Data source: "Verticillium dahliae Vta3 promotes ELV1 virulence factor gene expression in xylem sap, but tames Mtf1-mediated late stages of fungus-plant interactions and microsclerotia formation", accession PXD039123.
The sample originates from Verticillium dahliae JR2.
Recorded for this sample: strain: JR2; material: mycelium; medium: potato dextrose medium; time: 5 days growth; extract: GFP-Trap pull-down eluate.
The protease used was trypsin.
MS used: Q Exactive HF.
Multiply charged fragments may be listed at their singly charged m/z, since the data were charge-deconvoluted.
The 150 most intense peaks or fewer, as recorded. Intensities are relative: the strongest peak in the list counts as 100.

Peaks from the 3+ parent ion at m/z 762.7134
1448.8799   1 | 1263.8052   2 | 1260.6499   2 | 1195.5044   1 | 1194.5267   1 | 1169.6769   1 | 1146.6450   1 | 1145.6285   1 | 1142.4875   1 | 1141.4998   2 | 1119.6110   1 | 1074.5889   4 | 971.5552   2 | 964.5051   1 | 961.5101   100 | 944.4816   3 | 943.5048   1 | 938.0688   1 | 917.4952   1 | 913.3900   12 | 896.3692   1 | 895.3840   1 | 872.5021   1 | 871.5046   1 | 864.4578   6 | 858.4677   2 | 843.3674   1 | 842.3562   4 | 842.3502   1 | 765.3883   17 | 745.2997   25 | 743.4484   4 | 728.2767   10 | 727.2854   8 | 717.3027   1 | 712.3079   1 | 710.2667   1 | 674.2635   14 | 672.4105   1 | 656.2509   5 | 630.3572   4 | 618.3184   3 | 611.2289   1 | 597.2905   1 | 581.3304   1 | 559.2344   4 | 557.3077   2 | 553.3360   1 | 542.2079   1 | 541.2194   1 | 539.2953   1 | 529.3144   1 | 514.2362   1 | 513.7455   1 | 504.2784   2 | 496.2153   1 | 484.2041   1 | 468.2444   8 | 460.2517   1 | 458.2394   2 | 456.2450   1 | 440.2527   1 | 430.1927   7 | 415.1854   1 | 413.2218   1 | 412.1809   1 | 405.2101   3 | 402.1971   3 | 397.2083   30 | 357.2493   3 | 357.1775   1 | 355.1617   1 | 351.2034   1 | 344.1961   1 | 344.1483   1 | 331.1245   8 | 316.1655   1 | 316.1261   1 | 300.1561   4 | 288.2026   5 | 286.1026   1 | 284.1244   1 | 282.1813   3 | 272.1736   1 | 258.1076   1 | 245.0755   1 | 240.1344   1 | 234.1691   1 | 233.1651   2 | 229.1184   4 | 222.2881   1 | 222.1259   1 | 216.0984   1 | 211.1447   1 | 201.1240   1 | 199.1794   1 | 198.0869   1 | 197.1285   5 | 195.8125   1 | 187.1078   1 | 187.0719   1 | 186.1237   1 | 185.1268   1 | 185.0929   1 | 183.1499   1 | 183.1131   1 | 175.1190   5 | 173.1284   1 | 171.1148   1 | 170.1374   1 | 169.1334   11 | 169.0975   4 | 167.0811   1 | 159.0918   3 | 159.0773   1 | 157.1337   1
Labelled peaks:
ion	m/z
y1+	175.1190
y3+	405.2101
y4+	504.2784
y5+	618.3184
y6+	765.3883
y7+	864.4578
y8+	961.5101
y9+	1074.5889
y10+	1145.6285
y11+	1260.6499
b1+	159.0773
b2+	216.0984
b3+	331.1245
b4+	430.1927
b5+	559.2344
b6+	674.2635
b7+	745.2997
b8+	842.3502
b9+	913.3900
b11+	1141.4998
y8-H2O+	943.5048
y8-NH3+	944.4816
b2-H2O+	198.0869
b4-H2O+	412.1809
b5-H2O+	541.2194
b6-H2O+	656.2509
b7-H2O+	727.2854
b9-H2O+	895.3840
b12-H2O+	1194.5267
a4+	402.1971
a7+	717.3027
int. AL-CO	157.1337
int. AP	169.0975
int. PV-CO	169.1334
int. VT-CO	173.1284
int. VT-H2O	183.1131
int. LP-CO	183.1499
int. AL	185.1268
int. DA	187.0719
int. PV	197.1285
int. VT	201.1240
int. LP	211.1447
int. VE	229.1184
int. APA	240.1344
int. ED	245.0755
int. PAL	282.1813
int. DAP	284.1244
int. ALD	300.1561
int. PVF	344.1961
int. DAPA	355.1617
int. PALD	397.2083
int. VEDA	415.1854
int. PVFN	458.2394
int. VFNV	460.2517
int. PALDA	468.2444
int. PVFNV	557.3077
int. PALDAL	581.3304
int. PV-CO isotope	170.1374
Ranked matches:
1) [+57.0215]-TGDVEDAPALDALPVFNVTER	likely, 75%
2) something else	long shot, 25%